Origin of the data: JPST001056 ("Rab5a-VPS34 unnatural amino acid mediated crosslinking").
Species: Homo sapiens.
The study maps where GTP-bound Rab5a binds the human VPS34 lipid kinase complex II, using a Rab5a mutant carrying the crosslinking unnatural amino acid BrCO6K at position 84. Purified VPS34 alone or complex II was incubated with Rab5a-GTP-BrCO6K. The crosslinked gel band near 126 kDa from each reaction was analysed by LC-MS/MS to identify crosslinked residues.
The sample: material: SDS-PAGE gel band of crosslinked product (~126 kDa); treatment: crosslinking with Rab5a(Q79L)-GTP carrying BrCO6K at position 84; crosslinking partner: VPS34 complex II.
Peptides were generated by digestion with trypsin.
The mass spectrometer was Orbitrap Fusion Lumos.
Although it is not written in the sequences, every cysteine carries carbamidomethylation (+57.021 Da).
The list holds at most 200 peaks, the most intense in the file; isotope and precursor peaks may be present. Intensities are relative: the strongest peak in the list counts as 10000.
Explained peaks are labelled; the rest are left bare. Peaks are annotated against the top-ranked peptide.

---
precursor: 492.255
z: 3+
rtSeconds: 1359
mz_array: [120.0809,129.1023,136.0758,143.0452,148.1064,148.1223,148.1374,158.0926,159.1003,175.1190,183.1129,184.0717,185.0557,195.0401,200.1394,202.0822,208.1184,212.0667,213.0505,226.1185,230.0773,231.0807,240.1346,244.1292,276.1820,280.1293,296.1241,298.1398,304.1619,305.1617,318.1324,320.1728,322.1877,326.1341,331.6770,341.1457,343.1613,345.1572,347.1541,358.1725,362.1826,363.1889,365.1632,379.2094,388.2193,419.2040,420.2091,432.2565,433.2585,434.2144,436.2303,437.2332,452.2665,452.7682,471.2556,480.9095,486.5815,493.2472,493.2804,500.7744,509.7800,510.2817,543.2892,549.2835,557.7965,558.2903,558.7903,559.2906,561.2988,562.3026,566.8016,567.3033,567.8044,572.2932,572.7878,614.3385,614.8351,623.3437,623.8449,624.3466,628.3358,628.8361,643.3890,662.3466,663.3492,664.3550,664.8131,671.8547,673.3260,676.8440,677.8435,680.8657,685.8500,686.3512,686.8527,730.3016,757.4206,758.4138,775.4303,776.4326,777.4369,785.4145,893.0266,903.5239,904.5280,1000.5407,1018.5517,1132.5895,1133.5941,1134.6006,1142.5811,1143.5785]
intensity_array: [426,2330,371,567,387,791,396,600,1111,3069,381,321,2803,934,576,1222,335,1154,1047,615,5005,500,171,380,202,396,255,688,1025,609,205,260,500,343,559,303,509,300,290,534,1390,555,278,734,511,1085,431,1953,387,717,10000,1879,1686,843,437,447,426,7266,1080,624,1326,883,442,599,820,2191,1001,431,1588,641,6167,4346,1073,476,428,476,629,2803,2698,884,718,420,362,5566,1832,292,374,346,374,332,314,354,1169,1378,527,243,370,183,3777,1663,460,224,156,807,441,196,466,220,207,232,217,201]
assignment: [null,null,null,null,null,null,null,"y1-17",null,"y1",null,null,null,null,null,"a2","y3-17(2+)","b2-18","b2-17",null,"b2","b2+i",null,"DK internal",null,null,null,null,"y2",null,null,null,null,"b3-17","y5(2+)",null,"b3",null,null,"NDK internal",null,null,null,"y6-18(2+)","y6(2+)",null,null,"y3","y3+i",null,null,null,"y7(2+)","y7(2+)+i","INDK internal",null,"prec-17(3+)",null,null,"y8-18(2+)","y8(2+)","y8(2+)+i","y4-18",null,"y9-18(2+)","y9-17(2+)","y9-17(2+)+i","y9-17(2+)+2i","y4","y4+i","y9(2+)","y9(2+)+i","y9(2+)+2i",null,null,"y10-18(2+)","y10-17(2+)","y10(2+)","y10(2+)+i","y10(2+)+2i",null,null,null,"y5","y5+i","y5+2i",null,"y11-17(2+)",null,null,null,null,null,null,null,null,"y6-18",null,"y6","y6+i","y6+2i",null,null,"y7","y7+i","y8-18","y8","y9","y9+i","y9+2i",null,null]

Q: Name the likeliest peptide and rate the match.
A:
#1 DNINDKLTEKER - 99%